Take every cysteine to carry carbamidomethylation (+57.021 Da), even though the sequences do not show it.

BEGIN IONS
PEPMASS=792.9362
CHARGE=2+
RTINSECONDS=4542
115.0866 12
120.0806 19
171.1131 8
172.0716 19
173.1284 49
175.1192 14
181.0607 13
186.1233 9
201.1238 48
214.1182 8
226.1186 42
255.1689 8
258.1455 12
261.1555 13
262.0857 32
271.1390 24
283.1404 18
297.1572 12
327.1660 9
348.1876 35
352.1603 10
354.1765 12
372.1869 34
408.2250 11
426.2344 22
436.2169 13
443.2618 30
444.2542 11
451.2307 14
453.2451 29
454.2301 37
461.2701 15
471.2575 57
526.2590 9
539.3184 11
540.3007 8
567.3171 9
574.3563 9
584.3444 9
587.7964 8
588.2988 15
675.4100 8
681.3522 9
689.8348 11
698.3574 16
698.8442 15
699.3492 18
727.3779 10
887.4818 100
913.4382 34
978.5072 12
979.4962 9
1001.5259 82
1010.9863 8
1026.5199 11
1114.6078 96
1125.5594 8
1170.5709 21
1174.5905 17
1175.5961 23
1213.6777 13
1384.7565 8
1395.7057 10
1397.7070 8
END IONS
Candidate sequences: {"SLGNVINPDTIISGGK": "almost certain, 99%"}
Modified residues: none; Formula: C68H117N19O24; Calculated monoisotopic mass: 1583.8519 Da; Precursor error: +3.8 ppm; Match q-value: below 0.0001; Organism: Mus musculus; Neutral mass: 1583.858 Da; Residues whose order the peaks leave open: S1-L2, P8-D9, G14-K16
Ions assigned:
y9 887.4818
y11 1114.6078
y10 1001.5259
b5 471.2575
a2 173.1284
b2 201.1238
b5-NH3 454.2301
y4 348.1876
b4 372.1869
y5-H2O 443.2618
b5-H2O 453.2451
int GNV 271.1390
int GN 172.0716
y5 461.2701
y3 261.1555
y12 1213.6777
b4-H2O 354.1765
b3 258.1455
y2-H2O 186.1233
b6-NH3 567.3171
y6 574.3563
b7-NH3 681.3522
b6 584.3444
int NV 214.1182
y14 1384.7565
y7 675.4100
int PDTII 540.3007
int LG 171.1131

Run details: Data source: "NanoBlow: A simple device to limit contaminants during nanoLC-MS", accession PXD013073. Source species: Mus musculus. The protease here was trypsin. Spectra were acquired by HCD fragmentation; the instrument was Q Exactive.